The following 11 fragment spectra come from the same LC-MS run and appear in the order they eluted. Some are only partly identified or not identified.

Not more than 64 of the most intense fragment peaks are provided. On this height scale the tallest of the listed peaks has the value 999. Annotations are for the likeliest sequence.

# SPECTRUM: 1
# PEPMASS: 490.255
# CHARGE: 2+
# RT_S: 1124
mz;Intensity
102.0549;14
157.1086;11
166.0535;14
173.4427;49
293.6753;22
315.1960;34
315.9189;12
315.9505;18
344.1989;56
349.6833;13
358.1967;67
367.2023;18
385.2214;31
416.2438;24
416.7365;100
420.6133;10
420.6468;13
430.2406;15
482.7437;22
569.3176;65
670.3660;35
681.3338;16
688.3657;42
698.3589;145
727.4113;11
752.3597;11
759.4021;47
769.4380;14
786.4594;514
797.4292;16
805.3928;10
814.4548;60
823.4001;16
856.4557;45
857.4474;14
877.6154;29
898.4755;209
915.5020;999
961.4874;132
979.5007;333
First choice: unassigned

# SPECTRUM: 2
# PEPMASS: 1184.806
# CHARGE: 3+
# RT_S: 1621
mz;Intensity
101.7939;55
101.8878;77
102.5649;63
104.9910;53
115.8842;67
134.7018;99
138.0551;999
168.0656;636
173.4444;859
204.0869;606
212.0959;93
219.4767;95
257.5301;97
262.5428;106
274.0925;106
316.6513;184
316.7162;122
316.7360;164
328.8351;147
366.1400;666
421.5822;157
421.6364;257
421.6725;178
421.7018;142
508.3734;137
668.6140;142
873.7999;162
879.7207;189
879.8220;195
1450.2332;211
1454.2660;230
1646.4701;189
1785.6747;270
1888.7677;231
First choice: no reliable match

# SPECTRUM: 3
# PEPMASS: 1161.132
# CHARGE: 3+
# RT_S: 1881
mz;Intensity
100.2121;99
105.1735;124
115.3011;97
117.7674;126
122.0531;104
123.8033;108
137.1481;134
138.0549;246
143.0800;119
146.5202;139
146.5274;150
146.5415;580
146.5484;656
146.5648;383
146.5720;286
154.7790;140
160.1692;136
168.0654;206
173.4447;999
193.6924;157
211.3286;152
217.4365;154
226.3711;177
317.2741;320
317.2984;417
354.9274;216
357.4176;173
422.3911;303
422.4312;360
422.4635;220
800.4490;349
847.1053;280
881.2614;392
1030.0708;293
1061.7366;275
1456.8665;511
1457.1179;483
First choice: no reliable match

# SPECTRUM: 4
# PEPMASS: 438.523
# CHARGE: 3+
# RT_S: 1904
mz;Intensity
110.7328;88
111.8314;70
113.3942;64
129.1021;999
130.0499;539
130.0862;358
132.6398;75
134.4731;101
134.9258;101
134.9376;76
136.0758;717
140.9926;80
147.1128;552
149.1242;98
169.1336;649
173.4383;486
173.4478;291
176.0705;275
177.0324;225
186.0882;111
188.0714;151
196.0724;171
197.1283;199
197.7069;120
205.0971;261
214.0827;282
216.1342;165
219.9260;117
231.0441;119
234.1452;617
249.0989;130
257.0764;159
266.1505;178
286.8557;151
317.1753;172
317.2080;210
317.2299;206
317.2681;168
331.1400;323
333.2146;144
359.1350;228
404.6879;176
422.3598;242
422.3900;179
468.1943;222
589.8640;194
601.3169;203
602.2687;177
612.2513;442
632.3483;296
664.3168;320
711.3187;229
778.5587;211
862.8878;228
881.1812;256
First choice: unknown

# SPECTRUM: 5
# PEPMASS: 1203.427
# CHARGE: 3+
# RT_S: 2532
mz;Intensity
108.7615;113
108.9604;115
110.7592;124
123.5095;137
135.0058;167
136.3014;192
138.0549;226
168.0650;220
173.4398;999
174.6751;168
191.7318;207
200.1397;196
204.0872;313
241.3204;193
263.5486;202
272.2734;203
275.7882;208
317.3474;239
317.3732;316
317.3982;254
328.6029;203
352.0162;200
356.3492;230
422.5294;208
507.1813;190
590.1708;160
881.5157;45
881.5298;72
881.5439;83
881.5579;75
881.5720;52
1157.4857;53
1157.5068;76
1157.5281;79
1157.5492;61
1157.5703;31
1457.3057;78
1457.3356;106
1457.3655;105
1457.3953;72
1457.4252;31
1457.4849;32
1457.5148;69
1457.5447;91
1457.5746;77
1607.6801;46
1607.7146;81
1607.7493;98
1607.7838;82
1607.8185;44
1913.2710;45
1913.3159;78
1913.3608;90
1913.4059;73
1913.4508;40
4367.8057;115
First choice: no confident match

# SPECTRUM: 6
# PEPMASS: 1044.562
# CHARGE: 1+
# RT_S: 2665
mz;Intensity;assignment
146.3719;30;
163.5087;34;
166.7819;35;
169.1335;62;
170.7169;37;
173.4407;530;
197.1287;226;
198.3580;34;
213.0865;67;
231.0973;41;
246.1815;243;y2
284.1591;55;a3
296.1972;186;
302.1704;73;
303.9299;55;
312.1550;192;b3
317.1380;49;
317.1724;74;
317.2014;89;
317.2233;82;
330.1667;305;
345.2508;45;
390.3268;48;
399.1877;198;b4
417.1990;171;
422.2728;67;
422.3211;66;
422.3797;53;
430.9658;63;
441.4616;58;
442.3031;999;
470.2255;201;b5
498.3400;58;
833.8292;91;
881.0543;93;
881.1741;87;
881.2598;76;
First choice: (pyro)-QVTSASLEKV 0.75

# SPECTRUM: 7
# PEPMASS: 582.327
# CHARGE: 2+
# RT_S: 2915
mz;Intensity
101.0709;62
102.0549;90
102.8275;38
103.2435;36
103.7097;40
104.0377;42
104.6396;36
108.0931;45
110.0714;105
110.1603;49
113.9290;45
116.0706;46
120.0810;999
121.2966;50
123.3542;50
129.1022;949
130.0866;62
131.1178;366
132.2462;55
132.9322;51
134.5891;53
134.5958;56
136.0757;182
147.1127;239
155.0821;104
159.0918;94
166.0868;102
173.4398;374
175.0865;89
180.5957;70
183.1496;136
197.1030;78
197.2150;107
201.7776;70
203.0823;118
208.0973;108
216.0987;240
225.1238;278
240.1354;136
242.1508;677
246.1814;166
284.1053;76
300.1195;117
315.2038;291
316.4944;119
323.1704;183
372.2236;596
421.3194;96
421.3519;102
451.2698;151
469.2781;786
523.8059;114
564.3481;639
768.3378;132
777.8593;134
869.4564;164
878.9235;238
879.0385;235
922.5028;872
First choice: no confident match

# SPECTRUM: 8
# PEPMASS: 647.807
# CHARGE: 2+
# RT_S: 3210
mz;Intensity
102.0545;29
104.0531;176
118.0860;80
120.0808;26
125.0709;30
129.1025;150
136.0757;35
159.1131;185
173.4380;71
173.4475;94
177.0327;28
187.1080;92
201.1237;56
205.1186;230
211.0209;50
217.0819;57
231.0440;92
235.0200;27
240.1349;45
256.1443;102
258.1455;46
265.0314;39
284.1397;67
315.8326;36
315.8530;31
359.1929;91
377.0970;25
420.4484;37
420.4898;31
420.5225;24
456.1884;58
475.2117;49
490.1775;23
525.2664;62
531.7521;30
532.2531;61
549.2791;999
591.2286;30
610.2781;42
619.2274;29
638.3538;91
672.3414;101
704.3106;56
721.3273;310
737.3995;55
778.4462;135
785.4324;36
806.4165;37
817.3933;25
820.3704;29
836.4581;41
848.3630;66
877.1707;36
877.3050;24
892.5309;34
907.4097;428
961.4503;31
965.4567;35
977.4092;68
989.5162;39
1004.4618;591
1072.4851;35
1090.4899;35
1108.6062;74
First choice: not identified

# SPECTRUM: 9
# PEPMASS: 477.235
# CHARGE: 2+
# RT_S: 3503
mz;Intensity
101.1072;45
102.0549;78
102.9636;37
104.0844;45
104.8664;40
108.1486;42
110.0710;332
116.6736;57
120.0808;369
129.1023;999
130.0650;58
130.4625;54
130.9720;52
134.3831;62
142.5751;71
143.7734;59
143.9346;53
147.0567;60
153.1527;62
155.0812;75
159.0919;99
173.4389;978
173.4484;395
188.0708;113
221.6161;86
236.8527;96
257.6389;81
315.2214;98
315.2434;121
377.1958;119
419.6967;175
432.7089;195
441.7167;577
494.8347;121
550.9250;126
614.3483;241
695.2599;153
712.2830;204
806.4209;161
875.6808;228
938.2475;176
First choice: no reliable match

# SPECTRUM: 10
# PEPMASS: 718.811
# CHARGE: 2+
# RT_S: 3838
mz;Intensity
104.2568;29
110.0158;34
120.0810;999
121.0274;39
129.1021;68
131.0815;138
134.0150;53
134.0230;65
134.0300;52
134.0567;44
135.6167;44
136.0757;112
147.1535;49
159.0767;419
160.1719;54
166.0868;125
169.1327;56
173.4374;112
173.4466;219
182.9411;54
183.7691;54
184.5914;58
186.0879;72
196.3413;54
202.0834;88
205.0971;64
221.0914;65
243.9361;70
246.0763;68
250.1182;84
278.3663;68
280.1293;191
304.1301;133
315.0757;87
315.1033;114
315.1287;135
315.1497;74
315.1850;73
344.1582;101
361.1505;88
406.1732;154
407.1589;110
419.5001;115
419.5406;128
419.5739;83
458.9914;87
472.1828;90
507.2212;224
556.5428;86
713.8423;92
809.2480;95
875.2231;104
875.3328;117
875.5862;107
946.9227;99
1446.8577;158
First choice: no confident match

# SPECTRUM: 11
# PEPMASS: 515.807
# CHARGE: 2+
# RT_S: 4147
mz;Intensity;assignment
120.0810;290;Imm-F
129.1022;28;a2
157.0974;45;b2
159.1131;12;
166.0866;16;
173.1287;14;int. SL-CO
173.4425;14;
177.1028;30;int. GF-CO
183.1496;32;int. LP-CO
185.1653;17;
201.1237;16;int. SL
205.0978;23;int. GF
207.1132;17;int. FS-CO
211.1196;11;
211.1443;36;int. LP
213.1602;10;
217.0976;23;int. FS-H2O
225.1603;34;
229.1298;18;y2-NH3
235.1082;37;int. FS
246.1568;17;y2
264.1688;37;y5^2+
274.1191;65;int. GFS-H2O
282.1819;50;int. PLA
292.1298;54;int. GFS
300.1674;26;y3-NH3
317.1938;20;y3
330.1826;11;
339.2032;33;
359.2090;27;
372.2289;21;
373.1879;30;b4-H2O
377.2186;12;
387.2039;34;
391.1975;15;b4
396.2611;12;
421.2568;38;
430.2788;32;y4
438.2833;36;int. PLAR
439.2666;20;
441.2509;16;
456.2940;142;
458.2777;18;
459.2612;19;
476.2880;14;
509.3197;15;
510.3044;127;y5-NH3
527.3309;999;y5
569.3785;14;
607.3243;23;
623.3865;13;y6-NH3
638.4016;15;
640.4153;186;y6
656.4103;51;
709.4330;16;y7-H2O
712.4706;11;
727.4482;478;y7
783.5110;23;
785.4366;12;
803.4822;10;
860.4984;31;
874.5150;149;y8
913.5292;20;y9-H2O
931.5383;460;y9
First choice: VGFSLPLARA 0.99
Matched intensity: 82%
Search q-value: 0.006
Order taken from the database: R9-A10

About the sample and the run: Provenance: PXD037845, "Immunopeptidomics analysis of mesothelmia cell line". Material from Homo sapiens was analysed. Cryomilled cells lysed in IGEPAL buffer; HLA-I complexes captured with W6/32 antibody, eluted with 10% acetic acid, RP-HPLC fractionated into 48 fractions concatenated to 10; nanoLC C18 Orbitrap Fusion DDA, HCD, no enzyme. Data were acquired on peptides that had not been treated with a protease. Run on Orbitrap Fusion.